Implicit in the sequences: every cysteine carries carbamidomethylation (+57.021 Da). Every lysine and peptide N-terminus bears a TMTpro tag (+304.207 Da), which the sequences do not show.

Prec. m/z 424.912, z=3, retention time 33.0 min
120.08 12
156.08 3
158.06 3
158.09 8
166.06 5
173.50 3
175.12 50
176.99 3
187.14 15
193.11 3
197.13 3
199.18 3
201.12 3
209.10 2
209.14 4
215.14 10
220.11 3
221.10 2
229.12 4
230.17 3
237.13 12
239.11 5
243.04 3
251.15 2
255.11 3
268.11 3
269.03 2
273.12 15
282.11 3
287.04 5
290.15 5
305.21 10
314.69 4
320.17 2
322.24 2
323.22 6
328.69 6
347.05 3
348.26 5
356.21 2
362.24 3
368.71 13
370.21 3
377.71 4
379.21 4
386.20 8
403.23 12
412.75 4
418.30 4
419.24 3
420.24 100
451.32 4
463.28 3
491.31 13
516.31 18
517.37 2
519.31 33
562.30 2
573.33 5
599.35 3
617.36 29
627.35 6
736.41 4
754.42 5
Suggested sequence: DVHTLLDR
Est. probability: 0.99
Modified residues: only the fixed ones | Monoisotopic mass: 1271.7158 Da | Backbone bonds with an ion: 7 of 7 | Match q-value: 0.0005 | Residues the ladder does not order: none
Matched peaks: 158.09 -> y1-NH3 | 175.12 -> y1 | 187.14 -> internal-TL-CO | 197.13 -> internal-TL-H2O | 201.12 -> internal-LD-CO | 209.14 -> internal-VH-CO | 215.14 -> internal-TL | 221.10 -> internal-HT-H2O | 229.12 -> internal-LD | 237.13 -> internal-VH | 239.11 -> internal-HT | 273.12 -> y2-NH3 | 290.15 -> y2 | 305.21 -> intact tag | 328.69 -> b3++ | 368.71 -> y6-H2O++ | 370.21 -> b4-H2O++ | 377.71 -> y6++ | 379.21 -> b4++ | 386.20 -> y3-NH3 | 403.23 -> y3 | 419.24 -> prec-NH3+++ | 420.24 -> b1 | 491.31 -> a2 | 516.31 -> y4 | 519.31 -> b2 | 599.35 -> y5-H2O | 617.36 -> y5 | 736.41 -> y6-H2O | 754.42 -> y6

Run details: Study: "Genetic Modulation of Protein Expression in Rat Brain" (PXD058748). Sample species: Rattus norvegicus. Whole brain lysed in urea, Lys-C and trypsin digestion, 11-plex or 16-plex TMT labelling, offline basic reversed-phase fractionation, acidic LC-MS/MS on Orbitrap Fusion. Sample conditions: material: whole brain. Enzyme: trypsin. These are HCD spectra acquired on Orbitrap Fusion.